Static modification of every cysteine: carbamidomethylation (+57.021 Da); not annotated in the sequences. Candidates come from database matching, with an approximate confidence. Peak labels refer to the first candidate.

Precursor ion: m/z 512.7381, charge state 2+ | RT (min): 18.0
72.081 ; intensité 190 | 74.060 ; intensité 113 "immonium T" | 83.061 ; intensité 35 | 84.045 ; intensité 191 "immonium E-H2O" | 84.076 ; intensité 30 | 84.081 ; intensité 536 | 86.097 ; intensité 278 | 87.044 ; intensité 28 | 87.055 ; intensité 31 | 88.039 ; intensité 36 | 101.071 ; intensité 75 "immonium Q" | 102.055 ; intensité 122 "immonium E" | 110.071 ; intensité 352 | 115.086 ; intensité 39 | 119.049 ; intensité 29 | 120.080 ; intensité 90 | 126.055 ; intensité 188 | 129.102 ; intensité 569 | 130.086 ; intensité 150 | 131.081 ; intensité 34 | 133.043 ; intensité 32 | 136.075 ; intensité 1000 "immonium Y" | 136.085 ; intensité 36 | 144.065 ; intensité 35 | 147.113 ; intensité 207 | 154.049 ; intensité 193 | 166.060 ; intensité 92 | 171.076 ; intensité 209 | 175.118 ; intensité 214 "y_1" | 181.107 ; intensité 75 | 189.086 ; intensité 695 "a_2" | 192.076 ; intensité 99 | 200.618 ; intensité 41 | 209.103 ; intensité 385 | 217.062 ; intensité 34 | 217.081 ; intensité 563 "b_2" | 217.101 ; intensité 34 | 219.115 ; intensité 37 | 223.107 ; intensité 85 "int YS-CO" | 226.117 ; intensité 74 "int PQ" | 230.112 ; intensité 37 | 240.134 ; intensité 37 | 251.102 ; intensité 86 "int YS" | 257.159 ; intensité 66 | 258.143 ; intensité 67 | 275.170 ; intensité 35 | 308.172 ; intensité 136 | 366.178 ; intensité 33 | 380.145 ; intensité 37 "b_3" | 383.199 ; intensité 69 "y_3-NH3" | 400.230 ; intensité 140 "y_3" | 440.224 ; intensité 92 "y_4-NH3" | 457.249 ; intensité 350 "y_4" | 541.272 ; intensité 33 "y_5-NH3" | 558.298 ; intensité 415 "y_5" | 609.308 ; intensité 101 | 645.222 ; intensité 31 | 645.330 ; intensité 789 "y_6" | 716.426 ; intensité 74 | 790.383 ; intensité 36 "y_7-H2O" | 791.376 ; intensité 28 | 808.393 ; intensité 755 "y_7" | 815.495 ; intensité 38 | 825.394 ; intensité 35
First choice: SEYSTGPQR - 0.99
Chemical formula: C42H65N13O17
Calculated monoisotopic mass: 1023.4621 Da
Order not fixed by the main ion series: S1-E2, P7-Q8

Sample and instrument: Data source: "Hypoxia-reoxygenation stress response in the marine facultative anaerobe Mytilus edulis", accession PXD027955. Sample species: Mytilus edulis. Protease: trypsin. Instrument | Q Exactive.